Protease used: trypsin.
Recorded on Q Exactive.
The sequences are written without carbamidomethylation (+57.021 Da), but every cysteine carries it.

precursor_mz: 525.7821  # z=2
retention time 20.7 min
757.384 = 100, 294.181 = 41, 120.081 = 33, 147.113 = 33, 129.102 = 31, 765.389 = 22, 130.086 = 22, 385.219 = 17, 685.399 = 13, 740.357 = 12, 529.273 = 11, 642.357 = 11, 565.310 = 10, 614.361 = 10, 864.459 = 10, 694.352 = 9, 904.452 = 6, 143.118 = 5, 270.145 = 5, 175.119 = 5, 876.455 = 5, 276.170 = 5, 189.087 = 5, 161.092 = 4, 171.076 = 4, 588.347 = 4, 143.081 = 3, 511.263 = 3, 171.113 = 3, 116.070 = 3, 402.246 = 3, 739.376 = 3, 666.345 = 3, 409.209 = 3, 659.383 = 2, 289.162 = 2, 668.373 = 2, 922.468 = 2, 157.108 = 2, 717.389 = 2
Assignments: 147.113 is y1 +K | 294.181 is y2 +F | 409.209 is y3 +D | 666.345 is y6 +GSL | 385.219 is b3 +RLD | 529.273 is b5 +GS | 642.357 is b6 +L | 757.384 is b7 +D | 904.452 is b8 +F | 129.102 is y1-H2O | 130.086 is y1-NH3 | 276.170 is y2-H2O | 511.263 is b5-H2O | 739.376 is b7-H2O | 740.357 is b7-NH3 | 614.361 is a6 | 876.455 is a8 | 120.081 is immonium F
What it could be:
  RLDGSLDFK | 0.99
Mods: none
Calculated monoisotopic mass: 1049.5506 Da
Precursor mass error: -0.9 ppm
Explained intensity: 74%
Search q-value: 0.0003
Observed mass: 1049.550 Da